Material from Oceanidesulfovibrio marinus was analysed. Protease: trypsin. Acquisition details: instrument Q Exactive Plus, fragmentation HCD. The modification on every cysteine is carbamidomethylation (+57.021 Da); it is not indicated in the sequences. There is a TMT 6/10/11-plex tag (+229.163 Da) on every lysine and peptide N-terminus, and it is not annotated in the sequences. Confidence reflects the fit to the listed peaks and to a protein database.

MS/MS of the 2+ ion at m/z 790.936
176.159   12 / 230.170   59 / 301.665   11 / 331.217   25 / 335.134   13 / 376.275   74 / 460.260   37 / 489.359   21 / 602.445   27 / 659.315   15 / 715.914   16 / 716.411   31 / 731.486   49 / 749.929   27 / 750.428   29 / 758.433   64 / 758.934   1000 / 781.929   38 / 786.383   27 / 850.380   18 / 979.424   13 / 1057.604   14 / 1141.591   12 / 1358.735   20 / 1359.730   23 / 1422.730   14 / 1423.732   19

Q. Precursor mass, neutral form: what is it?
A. 1579.857 Da = 2 × (m/z − 1.00728).

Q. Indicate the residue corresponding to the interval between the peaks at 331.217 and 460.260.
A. The gap comes to 129.043. The residue that fits is glutamate (E), residue mass 129.043.

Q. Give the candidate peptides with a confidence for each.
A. TEM[+15.9949]QDELLK - confident, 99%

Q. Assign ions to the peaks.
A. [(230.170, "intact tag"), (331.217, "b(1)"), (376.275, "y(1)"), (460.260, "b(2)"), (489.359, "y(2)"), (602.445, "y(3)"), (731.486, "y(4)"), (758.934, "precursor-64^2"), (781.929, "precursor-18^2"), (786.383, "b(5)-64"), (850.380, "b(5)"), (979.424, "b(6)"), (1057.604, "y(7)-64"), (1141.591, "b(8)-64")]

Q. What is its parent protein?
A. Glycine betaine/L-proline ABC transporter ATP-binding protein ProV (proV, A0ABX6NLA9), residues 201 to 209 (not unique: other genes encoding it, 1).

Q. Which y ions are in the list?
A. y1, y2, y3 and y4.

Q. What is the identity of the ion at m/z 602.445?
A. mz=602.445; ion=y(3); description=the last 3 residues (LLK), charge 1+

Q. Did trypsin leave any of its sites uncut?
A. No site was missed.